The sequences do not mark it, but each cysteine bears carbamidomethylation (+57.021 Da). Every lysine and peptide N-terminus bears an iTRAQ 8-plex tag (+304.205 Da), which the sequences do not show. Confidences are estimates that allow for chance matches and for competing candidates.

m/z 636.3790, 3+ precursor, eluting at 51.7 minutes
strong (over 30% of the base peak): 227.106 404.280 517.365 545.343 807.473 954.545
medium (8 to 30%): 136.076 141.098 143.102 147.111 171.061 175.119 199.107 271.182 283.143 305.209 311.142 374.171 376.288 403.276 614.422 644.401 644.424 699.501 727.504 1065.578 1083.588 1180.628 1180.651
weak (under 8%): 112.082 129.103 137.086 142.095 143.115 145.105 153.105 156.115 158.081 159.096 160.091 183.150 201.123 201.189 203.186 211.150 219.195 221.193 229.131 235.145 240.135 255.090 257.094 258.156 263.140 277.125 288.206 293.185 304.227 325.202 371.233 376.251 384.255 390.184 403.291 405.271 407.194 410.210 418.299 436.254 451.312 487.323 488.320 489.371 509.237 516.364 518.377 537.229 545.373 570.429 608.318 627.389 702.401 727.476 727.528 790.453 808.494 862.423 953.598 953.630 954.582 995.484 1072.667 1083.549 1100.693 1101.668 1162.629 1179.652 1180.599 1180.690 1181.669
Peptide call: VLPIPEFYVGSILR
ID confidence: 99%
Mods: only the fixed ones | Elemental formula: C85[13C]7H147N20[15N]O22 | Calculated mass: 1906.1235 Da | Error: -4.3 ppm | Matched intensity: 53% | Protein: Large ribosomal subunit protein bL19m (Mrpl19, Q9D338) | Position in protein: 105-118 | Species: Mus musculus | Measured neutral mass: 1906.115 Da
Annotation:
517.365: b2
404.280: b1
954.545: y8
545.343: y5
807.473: y7
1180.628: y10
175.119: y1
727.504: b4
136.076: imm Y
1083.588: y9
376.288: a1
374.171: internal-PEF
311.142: internal-FY
614.422: b3
1065.578: y9-H2O
283.143: internal-FY-CO
489.371: a2
201.123: internal-SI
288.206: y2
953.598: b6
1162.629: y10-H2O
627.389: y6-NH3
488.320: y4
235.145: internal-YV-CO
263.140: internal-YV
410.210: internal-FYV
790.453: y7-NH3
407.194: internal-YVGS

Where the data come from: Sample source (organism): Mus musculus. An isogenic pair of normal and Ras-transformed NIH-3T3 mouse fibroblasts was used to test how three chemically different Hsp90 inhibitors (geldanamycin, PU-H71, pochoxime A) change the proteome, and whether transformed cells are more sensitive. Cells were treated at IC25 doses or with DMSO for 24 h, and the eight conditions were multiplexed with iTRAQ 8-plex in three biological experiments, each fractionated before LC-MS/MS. The sample: material: cultured fibroblast cells; time: 24 h treatment; medium: DMEM with 10% fetal bovine serum; mixed in run: normal NIH-3T3 and Ras-transformed NIH-3T3 cells treated with vehicle (DMSO), geldanamycin, PU-H71 or pochoxime A. Digestion of the proteins employed trypsin. Which instrument? TripleTOF 5600.